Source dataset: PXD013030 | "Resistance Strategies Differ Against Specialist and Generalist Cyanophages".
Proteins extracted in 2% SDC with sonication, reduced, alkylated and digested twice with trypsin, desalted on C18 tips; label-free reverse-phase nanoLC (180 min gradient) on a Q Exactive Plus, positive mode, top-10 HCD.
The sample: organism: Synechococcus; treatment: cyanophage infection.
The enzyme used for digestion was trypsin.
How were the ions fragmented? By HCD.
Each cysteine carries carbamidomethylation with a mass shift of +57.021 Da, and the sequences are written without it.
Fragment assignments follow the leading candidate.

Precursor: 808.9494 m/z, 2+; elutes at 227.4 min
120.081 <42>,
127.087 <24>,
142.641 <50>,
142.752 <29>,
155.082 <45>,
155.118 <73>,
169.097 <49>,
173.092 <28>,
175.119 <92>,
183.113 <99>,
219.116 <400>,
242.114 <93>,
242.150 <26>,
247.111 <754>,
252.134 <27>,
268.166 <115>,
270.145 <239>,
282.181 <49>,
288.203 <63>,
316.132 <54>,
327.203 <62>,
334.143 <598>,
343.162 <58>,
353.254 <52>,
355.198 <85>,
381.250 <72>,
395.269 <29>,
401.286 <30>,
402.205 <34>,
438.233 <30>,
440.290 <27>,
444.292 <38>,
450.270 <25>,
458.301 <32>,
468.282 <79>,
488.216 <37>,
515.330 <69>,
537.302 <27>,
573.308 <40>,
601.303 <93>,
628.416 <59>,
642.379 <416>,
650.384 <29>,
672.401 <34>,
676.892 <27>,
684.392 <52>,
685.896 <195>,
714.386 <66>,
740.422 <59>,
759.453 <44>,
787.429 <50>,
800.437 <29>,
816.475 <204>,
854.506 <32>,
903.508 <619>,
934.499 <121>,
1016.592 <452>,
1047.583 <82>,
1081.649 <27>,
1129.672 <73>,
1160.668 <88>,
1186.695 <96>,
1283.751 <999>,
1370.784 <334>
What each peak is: 175.12 is y1 +R, 288.20 is y2 +L, 401.29 is y3 +I, 515.33 is y4 +N, 628.42 is y5 +L, 759.45 is y6 +M, 816.48 is y7 +G, 903.51 is y8 +S, 1016.59 is y9 +I, 1129.67 is y10 +L, 1186.70 is y11 +G, 1283.75 is y12 +P, 642.38 is y12^2, 1370.78 is y13 +S, 685.90 is y13^2, 247.11 is b2 +M[Oxidation]V, 334.14 is b3 +S, 488.22 is b5 +PG, 601.30 is b6 +L, 714.39 is b7 +I, 676.89 is y13-18^2, 183.11 is b2-64, 270.15 is b3-64, 316.13 is b3-18, 537.30 is b6-64, 650.38 is b7-64, 219.12 is a2, 573.31 is a6, 800.44 is parent-17^2, 127.09 is int(PG-28), 155.08 is int(PG), 242.11 is int(SPG), 268.17 is int(PGL), 355.20 is int(SPGL), 381.25 is int(PGLI), 468.28 is int(PGLIS)
Ranked matches:
  M[Oxidation]VSPGLISGMLNILR, 99%
Modifications: oxidation on M1
Molecular formula: C70H125N19O20S2
Calculated monoisotopic mass: 1615.8790 Da
Intensity explained: 84%